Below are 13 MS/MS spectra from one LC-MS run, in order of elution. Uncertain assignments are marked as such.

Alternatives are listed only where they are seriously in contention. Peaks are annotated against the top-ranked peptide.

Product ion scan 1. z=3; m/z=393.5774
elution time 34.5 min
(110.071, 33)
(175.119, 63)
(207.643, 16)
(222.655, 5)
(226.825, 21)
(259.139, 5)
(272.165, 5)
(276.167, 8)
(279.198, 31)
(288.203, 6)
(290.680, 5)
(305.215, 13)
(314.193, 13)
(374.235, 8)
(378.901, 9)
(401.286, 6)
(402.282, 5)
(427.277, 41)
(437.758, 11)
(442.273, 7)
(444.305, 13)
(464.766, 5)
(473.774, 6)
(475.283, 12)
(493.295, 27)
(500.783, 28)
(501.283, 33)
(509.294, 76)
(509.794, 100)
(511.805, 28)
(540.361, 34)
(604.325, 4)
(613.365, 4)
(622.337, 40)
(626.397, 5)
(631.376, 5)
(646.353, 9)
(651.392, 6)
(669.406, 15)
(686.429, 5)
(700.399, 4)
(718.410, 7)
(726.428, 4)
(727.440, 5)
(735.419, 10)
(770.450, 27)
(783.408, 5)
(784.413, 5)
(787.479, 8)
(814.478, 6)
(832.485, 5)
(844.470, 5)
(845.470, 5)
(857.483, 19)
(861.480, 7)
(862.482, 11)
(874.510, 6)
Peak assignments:
175.119,y1
427.277,y3-NH3
622.337,b3
540.361,y4-NH3
279.198,y4++
770.450,y6-NH3
493.295,b2
669.406,y5-NH3
305.215,intact tag
314.193,y2-NH3
444.305,y3
475.283,b2-H2O
735.419,b4
787.479,y6
686.429,y5
222.655,y3++
604.325,b3-H2O
Peptide: [TMTpro]-STEIIRR 0.85

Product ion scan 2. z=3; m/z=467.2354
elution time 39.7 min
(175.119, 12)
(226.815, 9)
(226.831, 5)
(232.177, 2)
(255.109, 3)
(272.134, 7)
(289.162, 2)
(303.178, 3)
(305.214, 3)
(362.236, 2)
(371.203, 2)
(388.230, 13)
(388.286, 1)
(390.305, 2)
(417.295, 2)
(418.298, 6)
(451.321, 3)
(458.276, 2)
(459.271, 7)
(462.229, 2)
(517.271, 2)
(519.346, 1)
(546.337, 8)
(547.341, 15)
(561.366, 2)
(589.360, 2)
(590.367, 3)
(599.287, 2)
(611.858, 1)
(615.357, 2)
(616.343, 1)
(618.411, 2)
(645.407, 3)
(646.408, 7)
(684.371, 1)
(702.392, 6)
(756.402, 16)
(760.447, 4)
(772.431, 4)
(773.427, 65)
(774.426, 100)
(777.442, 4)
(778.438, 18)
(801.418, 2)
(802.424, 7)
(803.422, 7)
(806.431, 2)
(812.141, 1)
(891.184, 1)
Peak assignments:
175.119,y1
305.214,intact tag
801.418,b4
462.229,y4
615.357,b2
599.287,y5
Peptide: [TMTpro]-YFADHETGR 0.40

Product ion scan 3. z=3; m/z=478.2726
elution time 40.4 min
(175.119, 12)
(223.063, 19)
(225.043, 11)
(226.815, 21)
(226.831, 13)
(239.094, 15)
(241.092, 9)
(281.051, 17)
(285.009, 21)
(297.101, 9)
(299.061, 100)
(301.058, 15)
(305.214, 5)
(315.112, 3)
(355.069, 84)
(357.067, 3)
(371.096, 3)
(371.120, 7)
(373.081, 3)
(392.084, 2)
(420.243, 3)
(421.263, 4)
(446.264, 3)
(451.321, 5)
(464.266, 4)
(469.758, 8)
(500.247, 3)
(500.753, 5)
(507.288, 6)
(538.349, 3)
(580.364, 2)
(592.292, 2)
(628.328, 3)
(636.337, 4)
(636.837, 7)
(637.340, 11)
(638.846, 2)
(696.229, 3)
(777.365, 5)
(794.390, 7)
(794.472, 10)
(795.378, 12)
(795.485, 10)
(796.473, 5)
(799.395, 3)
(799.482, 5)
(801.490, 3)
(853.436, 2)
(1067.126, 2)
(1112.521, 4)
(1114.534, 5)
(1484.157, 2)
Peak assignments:
507.288,y6++
451.321,y1
305.214,intact tag
421.263,y4++
420.243,b1
538.349,y2
592.292,b3
Peptide: [TMTpro]-DGDRFSK[TMTpro] 0.90

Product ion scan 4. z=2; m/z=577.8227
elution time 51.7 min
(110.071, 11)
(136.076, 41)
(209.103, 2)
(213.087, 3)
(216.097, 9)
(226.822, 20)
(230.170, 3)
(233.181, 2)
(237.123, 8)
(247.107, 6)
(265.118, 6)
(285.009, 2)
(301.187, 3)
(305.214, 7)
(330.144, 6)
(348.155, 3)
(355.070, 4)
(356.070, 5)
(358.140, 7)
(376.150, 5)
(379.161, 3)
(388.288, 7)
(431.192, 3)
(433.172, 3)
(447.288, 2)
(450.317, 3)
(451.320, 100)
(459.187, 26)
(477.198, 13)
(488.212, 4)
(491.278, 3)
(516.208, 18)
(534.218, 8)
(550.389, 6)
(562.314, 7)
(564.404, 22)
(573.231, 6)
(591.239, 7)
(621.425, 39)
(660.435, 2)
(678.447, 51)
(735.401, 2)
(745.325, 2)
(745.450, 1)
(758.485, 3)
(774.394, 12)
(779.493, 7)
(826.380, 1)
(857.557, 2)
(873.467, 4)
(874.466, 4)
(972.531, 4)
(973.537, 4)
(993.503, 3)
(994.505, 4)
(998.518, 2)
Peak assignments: nothing assigned
Peptide: unassigned

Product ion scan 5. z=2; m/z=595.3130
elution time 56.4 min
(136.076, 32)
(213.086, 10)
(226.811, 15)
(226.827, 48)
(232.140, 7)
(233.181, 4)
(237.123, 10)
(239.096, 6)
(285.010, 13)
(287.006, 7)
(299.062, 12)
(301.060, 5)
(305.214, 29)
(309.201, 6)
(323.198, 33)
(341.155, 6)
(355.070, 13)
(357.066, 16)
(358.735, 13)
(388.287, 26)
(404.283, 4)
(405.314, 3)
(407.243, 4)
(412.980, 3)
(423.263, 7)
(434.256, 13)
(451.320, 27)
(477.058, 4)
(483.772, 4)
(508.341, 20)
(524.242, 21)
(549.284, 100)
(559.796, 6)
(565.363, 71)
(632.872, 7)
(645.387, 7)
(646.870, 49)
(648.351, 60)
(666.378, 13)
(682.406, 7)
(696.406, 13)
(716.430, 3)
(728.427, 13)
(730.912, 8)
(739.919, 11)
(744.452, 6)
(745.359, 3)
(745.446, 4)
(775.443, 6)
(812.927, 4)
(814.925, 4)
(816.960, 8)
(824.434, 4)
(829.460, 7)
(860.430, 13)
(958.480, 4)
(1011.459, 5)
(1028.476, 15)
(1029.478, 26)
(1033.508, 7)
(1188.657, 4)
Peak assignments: nothing assigned
Peptide: not identified

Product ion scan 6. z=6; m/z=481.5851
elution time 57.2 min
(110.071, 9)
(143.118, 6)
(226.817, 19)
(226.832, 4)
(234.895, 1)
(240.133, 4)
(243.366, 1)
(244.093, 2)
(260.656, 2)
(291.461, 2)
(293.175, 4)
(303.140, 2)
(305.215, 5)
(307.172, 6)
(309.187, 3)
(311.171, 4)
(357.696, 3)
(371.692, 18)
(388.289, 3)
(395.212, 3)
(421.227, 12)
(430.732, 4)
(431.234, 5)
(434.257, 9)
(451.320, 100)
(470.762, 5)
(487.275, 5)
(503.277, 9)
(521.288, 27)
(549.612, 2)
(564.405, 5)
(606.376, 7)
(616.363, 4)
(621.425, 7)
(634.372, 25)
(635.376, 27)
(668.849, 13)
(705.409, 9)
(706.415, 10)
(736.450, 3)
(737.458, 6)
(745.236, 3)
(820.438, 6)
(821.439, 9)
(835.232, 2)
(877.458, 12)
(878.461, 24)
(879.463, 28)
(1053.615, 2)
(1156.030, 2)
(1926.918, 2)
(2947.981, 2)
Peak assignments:
371.692,b4++
668.849,y11++
421.227,b5++
110.071,immonium H
307.172,b3++
487.275,y8++
470.762,b6++
431.234,y7++ isotope
305.215,intact tag
430.732,y7++
395.212,y6++
Peptide: [TMTpro]-NGHEVVLWGHDPEHIATLERDR 0.90
Likely also present: [TMTpro]-ESLADGIK[TMTpro], 3+, precursor 480.96. Ions: y1 451.320, b2 521.288, y2 564.405, y3 621.425, b3 634.372, b4 705.409, y4 736.450, b5 820.438, b6 877.458

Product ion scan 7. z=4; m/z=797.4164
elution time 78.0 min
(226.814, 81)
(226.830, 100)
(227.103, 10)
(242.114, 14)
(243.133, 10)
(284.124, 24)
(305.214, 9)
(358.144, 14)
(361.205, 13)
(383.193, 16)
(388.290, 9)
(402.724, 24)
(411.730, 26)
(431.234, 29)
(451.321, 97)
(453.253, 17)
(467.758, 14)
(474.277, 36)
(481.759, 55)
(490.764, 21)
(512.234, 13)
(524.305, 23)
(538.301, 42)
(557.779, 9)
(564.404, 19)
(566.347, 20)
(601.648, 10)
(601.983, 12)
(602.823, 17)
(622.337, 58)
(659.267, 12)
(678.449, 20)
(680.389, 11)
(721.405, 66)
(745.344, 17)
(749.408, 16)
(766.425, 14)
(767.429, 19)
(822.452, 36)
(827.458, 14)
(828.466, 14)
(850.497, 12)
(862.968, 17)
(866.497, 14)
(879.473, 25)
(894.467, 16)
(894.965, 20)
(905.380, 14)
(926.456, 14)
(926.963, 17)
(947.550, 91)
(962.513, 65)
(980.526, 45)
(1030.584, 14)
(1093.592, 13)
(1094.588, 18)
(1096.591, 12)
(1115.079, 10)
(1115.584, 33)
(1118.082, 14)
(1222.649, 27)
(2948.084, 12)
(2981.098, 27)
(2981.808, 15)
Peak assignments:
451.321,y1
947.550,y6
721.405,b4
962.513,b7-H2O
622.337,b3
980.526,b7
822.452,b5
474.277,y6++
1222.649,b9
879.473,b6
284.124,internal PEG
678.449,y3
894.965,y14-CH4SO++ isotope
564.404,y2
1094.588,y7
926.963,y14++ isotope
383.193,internal PEGV
894.467,y14-CH4SO++
1030.584,y7-CH4SO
926.456,y14++
512.234,internal PEGVE
1093.592,b8
850.497,y5
659.267,internal PEGVEM[Oxidation]
305.214,intact tag
Peptide: [TMTpro]-TTDVTGTIELPEGVEM[Oxidation]VM[Oxidation]PGDNIK[TMTpro] 0.99

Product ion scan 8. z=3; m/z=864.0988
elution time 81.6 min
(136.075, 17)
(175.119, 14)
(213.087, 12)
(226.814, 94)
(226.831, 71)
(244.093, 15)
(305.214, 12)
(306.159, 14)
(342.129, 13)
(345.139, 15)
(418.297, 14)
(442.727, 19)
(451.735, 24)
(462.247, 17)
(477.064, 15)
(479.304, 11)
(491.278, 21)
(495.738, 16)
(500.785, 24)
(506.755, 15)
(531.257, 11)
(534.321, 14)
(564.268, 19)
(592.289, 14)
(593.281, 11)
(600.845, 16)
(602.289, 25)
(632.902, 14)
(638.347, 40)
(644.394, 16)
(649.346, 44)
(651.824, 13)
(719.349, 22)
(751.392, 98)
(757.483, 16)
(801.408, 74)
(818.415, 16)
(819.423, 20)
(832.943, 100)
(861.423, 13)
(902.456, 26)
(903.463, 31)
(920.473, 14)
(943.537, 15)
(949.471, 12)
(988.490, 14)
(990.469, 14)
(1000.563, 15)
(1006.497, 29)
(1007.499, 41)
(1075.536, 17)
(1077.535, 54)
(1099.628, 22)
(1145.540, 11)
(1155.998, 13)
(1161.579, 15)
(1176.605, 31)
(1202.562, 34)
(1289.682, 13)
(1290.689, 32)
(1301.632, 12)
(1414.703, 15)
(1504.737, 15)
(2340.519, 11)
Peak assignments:
649.346,b4
1075.536,y9
592.289,y5
534.321,b3
175.119,y1
990.469,b7
306.159,y2
861.423,b6
651.824,y11++
305.214,intact tag
Peptide: [TMTpro]-AGTDPDEAVQQVQNQLQSAMR 0.90

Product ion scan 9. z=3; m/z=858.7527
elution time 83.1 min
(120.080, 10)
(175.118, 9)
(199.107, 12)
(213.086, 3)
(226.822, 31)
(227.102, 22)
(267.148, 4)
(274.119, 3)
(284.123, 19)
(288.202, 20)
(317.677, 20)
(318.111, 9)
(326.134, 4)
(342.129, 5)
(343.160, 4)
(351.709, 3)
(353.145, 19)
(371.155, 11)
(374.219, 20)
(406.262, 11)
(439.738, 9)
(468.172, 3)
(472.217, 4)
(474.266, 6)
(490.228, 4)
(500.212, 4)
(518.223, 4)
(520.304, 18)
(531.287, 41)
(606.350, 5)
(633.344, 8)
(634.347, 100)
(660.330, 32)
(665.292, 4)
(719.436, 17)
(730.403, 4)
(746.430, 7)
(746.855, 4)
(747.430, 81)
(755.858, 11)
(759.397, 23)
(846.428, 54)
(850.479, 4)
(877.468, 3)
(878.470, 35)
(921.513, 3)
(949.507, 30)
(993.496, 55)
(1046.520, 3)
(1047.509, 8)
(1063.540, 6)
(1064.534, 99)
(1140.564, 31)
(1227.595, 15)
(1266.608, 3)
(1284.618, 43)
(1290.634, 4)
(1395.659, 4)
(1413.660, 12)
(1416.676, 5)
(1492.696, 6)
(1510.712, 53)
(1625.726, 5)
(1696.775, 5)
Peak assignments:
634.347,b3
1064.534,b7
747.430,b4
993.496,y9
846.428,y8
1510.712,y14
1284.618,y12
531.287,y5
878.470,b5
660.330,y6
1140.564,y10
949.507,b6
759.397,y7
227.102,internal PE
288.202,y2
284.123,internal ADP
520.304,b2
719.436,a4
1227.595,y11
1413.660,y13
199.107,internal PE-CO
371.155,internal PEGS
755.858,y14++
406.262,b1
120.080,immonium F
318.111,internal MAD
175.118,y1
1047.509,b7-NH3
474.266,y4
1492.696,y14-H2O
606.350,a3
1696.775,y16
1625.726,y15
1416.676,b11-H2O
342.129,internal DPE
850.479,a5
665.292,internal PEGSFF
343.160,internal VEGG
1290.634,b9
746.855,y14-H2O++
518.223,internal PEGSF
1395.659,y13-H2O
730.403,b4-NH3
213.086,internal DP
1266.608,y12-H2O
1046.520,b7-H2O
921.513,a6
Peptide: [TMTpro]-TNNLMADPEGSFFSVEGGEIR 0.99

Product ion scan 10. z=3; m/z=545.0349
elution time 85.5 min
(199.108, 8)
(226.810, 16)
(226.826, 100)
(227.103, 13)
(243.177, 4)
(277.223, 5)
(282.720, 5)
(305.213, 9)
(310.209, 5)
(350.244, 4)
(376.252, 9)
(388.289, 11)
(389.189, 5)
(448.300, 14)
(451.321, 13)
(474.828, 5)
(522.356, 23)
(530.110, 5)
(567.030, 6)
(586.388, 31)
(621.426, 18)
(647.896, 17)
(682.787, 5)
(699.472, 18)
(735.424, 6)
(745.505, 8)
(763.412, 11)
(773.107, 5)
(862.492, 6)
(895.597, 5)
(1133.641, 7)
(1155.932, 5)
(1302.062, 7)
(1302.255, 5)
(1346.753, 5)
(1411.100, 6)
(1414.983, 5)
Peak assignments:
586.388,b3
522.356,y2
621.426,y3
699.472,b4
451.321,y1
305.213,intact tag
376.252,b1
895.597,b6-H2O
Peptide: [TMTpro]-APLIITVVAK[TMTpro] 0.95

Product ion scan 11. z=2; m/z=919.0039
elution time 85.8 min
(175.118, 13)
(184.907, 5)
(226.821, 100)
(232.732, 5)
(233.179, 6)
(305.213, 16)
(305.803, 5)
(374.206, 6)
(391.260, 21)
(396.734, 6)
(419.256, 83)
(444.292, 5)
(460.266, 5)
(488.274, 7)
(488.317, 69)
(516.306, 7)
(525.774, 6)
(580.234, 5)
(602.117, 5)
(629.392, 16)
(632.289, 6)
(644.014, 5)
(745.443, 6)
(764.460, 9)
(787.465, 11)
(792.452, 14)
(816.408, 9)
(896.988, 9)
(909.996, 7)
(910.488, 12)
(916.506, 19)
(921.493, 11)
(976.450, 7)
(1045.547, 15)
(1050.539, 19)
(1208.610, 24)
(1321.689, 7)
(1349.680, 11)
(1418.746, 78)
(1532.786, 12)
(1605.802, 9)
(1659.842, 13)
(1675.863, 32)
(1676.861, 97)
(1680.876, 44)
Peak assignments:
419.256,b1
1418.746,y12
488.317,y4
1208.610,y10
391.260,a1
916.506,y8
1050.539,b6
629.392,b3
305.213,intact tag
1045.547,y9
792.452,b4
175.118,y1
910.488,precursor-NH3++
1532.786,b11-NH3
787.465,y7
1349.680,b9
921.493,b5
764.460,a4
1321.689,y11
909.996,precursor-H2O++
516.306,b2
374.206,internal PLY
632.289,internal PLYEE
Peptide: [TMTpro]-NPLYEEIADVTIR 0.99

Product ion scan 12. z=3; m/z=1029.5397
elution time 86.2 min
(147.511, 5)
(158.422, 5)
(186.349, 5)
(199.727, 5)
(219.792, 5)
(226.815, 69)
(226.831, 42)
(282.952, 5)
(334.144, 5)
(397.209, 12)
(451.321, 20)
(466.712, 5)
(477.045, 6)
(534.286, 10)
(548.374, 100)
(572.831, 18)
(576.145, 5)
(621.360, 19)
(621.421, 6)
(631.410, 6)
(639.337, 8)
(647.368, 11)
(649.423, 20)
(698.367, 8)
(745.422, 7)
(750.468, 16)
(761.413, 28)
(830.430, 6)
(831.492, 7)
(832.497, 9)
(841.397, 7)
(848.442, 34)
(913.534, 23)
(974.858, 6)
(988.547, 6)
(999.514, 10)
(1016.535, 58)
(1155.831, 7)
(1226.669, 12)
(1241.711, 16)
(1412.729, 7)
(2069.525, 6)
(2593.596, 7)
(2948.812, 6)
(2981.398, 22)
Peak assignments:
548.374,y2
1016.535,b7
848.442,b5
761.413,b4
913.534,y5
451.321,y1
649.423,y3
750.468,y4
1226.669,b9
397.209,internal PLGE
647.368,b3
534.286,b2
999.514,b7-NH3
639.337,internal PLGELE
1412.729,b11
830.430,b5-H2O
631.410,y3-H2O
988.547,a7
Peptide: [TMTpro]-NDLNSPAPLGELESDAFVYTTPK[TMTpro] 0.99

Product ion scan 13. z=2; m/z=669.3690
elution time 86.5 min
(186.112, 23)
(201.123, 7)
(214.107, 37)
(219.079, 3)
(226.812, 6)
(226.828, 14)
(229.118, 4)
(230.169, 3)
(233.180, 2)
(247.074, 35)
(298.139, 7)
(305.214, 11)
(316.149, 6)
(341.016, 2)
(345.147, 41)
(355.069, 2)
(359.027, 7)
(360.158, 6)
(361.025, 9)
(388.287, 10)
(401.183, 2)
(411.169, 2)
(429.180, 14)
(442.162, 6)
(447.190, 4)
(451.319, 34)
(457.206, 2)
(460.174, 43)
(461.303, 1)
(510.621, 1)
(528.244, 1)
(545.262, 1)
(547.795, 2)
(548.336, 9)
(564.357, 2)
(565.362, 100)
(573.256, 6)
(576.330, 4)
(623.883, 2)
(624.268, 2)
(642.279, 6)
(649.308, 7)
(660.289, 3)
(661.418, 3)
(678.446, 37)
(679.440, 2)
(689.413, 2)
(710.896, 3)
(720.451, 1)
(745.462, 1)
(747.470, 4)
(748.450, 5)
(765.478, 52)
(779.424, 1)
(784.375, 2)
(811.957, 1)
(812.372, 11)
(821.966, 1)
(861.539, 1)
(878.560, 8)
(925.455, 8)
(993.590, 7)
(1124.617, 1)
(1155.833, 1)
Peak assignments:
565.362,y2
678.446,y3
451.319,y1
305.214,intact tag
548.336,y2-NH3
642.279,b4-H2O
661.418,y3-NH3
660.289,b4
Peptide: [Acetyl]-M[Oxidation]RWQLNK[TMTpro] 0.30

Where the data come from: Proteolysis was carried out with trypsin. Instrument = Orbitrap Fusion Lumos.